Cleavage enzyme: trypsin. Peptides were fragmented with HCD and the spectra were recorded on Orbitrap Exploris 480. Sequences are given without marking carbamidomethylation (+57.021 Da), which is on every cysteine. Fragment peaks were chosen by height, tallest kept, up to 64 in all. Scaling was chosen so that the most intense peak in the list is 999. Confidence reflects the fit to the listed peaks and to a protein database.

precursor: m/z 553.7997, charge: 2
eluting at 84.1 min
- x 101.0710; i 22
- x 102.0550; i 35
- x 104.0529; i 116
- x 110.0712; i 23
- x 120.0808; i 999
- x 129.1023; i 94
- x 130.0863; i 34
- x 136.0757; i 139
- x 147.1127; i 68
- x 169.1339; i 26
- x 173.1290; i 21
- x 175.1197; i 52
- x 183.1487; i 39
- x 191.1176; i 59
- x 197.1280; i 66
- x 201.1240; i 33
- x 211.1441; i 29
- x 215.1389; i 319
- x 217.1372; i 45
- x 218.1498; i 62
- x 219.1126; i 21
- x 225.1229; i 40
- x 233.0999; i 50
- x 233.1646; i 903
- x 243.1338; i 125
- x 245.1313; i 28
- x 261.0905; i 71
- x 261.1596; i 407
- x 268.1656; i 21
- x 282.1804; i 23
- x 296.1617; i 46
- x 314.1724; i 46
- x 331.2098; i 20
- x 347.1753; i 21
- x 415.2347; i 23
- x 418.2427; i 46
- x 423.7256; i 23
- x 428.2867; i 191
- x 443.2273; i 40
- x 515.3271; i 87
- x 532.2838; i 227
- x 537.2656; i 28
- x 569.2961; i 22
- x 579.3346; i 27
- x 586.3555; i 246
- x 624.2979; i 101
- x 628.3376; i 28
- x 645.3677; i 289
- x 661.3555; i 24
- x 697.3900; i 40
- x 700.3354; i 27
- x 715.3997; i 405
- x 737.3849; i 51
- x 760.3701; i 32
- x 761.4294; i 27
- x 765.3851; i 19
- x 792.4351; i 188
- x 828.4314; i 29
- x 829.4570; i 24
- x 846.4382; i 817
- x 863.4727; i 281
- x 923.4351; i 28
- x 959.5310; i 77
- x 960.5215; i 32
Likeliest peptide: FLMEASPLAK, 0.99
Precursor error: +0.6 ppm | Matched intensity: 63% | Bond coverage: 7 of 9 | Measured neutral mass: 1105.585 Da
Peak identities:
  147.1127 y1
  218.1498 y2
  428.2867 y4
  586.3555 y6
  715.3997 y7
  846.4382 y8
  423.7256 y8²⁺
  959.5310 y9
  261.1596 b2
  129.1023 y1-H2O
  130.0863 y1-NH3
  201.1240 y2-NH3
  697.3900 y7-H2O
  828.4314 y8-H2O
  233.1646 a2
  183.1487 internal-PL-CO
  211.1441 internal-PL
  217.1372 internal-LM-CO
  245.1313 internal-LM
  261.0905 internal-ME
  282.1804 internal-PLA
  102.0550 immonium E
  104.0529 immonium M
  120.0808 immonium F
Looks chimeric with: ELAFLNSGVR/2 at m/z 553.30, with y1 175.1197, b2 243.1338, b3 314.1724, y3 331.2098, y4 418.2427, y5 532.2838, y6 645.3677, y7 792.4351, y8 863.4727